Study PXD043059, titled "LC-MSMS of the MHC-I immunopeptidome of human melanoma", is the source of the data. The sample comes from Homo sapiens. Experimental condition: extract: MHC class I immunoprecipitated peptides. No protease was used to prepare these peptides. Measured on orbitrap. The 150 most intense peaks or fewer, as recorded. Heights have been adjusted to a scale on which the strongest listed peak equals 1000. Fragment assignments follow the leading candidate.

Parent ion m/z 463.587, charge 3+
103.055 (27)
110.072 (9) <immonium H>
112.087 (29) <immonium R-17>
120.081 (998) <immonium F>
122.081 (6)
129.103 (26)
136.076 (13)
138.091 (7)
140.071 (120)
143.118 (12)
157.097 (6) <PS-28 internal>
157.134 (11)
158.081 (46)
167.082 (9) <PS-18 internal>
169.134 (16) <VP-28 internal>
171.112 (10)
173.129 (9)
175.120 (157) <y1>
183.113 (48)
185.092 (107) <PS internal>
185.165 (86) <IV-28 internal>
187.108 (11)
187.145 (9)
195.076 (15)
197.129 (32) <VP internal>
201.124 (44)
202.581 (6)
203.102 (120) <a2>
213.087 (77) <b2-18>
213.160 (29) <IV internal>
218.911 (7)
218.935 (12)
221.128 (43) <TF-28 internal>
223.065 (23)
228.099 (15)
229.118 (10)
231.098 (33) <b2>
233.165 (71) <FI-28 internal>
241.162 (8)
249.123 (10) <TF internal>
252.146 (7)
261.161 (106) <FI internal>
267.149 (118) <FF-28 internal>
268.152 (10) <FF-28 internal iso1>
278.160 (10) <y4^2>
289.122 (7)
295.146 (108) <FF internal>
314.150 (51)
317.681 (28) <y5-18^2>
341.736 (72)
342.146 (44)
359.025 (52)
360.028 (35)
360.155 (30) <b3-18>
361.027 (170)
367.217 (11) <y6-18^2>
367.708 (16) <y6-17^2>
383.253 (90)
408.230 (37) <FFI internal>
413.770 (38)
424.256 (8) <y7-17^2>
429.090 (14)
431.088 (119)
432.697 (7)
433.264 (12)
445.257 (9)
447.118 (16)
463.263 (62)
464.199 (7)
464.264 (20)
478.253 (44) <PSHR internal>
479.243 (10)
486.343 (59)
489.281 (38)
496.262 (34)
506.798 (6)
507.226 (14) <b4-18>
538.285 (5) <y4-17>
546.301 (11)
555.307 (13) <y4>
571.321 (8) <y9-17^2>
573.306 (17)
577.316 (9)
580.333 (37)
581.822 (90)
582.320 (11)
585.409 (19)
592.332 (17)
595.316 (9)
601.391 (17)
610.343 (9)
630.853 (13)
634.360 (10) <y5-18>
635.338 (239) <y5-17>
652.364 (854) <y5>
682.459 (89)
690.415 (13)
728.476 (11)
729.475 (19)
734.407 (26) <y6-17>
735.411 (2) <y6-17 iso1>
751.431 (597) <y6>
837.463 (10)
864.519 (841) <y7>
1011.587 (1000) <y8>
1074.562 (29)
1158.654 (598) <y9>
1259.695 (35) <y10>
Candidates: {"ETFFIVPSHRR": "very strong"}
Monoisotopic mass: 1387.7361 Da